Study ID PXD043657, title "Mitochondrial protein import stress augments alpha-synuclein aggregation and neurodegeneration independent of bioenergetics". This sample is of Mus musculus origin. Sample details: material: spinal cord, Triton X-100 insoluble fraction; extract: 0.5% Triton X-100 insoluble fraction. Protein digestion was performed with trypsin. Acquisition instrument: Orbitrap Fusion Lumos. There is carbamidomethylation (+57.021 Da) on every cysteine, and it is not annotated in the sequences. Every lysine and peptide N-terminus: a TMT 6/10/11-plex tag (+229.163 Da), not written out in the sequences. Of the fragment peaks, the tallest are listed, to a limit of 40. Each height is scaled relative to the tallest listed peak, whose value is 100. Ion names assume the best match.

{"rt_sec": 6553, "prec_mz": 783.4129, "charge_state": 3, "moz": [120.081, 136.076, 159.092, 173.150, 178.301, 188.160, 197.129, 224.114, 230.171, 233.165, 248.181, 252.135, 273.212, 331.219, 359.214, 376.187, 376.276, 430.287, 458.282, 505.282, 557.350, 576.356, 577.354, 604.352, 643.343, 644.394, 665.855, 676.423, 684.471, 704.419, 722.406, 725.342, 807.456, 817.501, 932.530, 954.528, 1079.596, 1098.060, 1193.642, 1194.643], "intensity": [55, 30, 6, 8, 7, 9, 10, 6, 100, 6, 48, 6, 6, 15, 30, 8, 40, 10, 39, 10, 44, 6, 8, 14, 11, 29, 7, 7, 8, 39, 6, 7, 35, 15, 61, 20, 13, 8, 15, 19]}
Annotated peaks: 376.276 [y1 +K] | 359.214 [b1 +E] | 458.282 [b2 +V] | 557.350 [b3 +V] | 704.419 [b4 +F] | 817.501 [b5 +L] | 932.530 [b6 +D] | 1079.596 [b7 +F] | 1193.642 [b8 +N] | 665.855 [b9++ +H] | 644.394 [y4-CH4SO] | 807.456 [y5-CH4SO] | 954.528 [y6-CH4SO] | 331.219 [a1] | 430.287 [a2] | 676.423 [a4] | 376.187 [internal-FLD] | 120.081 [Imm-F] | 136.076 [Imm-Y] | 230.171 [whole tag] | 1194.643 [b8 iso1]
Best match: EVVFLDFNHFYGM[Oxidation]QK - 99%
Mods: oxidation on M13; Error: +3.9 ppm; Share of listed intensity explained: 77%; Backbone bonds with an ion: 10 of 14; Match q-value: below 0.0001